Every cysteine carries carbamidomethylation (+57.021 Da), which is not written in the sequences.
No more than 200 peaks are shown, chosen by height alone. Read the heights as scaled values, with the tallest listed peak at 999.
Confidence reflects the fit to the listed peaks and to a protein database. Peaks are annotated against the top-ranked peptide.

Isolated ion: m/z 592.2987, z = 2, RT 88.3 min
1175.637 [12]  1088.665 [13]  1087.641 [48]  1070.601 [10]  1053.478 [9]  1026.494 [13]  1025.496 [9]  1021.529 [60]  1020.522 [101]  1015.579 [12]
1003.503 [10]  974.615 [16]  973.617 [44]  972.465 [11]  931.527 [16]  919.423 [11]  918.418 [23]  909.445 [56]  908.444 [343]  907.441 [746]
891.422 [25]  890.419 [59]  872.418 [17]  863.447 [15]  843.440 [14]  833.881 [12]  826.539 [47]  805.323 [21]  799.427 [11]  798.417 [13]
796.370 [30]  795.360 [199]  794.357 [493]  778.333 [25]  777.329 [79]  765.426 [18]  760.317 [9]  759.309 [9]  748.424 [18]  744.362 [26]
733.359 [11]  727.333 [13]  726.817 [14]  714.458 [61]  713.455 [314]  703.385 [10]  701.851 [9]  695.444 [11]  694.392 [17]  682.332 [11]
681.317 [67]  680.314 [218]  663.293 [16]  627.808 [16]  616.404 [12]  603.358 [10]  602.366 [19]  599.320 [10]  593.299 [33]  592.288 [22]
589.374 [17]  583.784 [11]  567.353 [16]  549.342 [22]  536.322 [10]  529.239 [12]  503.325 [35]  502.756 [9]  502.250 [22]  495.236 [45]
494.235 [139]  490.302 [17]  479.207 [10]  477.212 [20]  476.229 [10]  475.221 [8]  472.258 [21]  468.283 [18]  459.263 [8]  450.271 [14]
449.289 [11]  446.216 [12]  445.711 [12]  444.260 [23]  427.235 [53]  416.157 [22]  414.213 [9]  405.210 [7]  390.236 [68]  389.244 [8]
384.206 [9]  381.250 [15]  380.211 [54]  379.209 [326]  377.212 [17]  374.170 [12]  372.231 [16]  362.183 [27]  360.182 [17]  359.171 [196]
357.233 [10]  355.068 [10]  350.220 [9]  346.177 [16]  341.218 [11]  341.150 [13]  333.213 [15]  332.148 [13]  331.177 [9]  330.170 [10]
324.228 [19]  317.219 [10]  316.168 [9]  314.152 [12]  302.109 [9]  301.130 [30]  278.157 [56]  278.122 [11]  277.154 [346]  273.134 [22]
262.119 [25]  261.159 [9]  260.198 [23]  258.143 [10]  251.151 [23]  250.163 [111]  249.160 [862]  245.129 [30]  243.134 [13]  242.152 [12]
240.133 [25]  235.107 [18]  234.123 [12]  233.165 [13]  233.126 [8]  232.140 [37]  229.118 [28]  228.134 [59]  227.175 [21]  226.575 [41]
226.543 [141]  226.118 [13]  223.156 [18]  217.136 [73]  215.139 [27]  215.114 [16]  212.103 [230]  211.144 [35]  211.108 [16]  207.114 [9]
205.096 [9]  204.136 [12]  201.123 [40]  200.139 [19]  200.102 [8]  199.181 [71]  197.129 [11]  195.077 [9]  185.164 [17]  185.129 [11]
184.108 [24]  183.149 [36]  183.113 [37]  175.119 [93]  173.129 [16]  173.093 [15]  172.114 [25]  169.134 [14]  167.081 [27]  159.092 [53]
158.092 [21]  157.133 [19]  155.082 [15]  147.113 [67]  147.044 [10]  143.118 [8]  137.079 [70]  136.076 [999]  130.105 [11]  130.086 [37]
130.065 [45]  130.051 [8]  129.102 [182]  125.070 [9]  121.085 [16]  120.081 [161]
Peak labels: 120.081 [F immonium], 121.085 [F immonium iso1], 136.076 [Y immonium], 137.079 [Y immonium iso1], 158.092 [y1-NH3], 159.092 [W immonium], 175.119 [y1], 199.181 [int LL-CO], 200.139 [int LN-CO], 205.096 [int FG], 215.114 [y2-NH3], 227.175 [int LL], 228.134 [int LN], 232.140 [y2], 249.160 [a2], 250.163 [a2 iso1], 273.134 [int NW-CO], 277.154 [b2], 278.157 [b2 iso1], 301.130 [int NW], 332.148 [y5-NH3^2], 341.218 [int LLN], 362.183 [y3-NH3], 372.231 [b3-H2O], 379.209 [y3], 380.211 [y3 iso1], 390.236 [b3], 414.213 [int LNW], 416.157 [int NWD], 445.711 [y7-NH3^2], 446.216 [y7-NH3^2 iso1], 476.229 [y4-H2O], 477.212 [y4-NH3], 494.235 [y4], 495.236 [y4 iso1], 502.250 [y8-NH3^2], 502.756 [y8-NH3^2 iso1], 529.239 [int LNWD], 583.784 [p-NH3^2], 663.293 [y5-NH3], 680.314 [y5], 681.317 [y5 iso1], 777.329 [y6-NH3], 778.333 [y6-NH3 iso1], 794.357 [y6], 795.360 [y6 iso1], 796.370 [y6 iso2], 890.419 [y7-NH3], 891.422 [y7-NH3 iso1], 907.441 [y7], 908.444 [y7 iso1], 909.445 [y7 iso2], 1003.503 [y8-NH3], 1020.522 [y8], 1021.529 [y8 iso1]
ID: YLLNWDFGR
Probability: 99%
Close rivals: nothing close
Elemental formula: C57H78N14O14; Theoretical neutral mass: 1182.5822 Da; Error: +0.6 ppm; Explained intensity: 66%; From protein: Transcription antitermination protein NusB (nusB, H9UAD2); Residues: 67-75; Protein's organism: Fervidobacterium pennivorans; Precursor neutral mass: 1182.583 Da; Order not fixed by the main ion series: none

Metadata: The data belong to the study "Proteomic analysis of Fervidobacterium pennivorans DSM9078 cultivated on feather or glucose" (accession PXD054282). Biological source: Fervidobacterium pennivorans DSM 9078. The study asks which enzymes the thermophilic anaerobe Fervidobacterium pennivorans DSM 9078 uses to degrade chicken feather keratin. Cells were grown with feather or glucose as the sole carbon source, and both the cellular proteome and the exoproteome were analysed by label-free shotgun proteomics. Protein cleavage by trypsin. Tandem mass spectra were obtained on Orbitrap Exploris 480.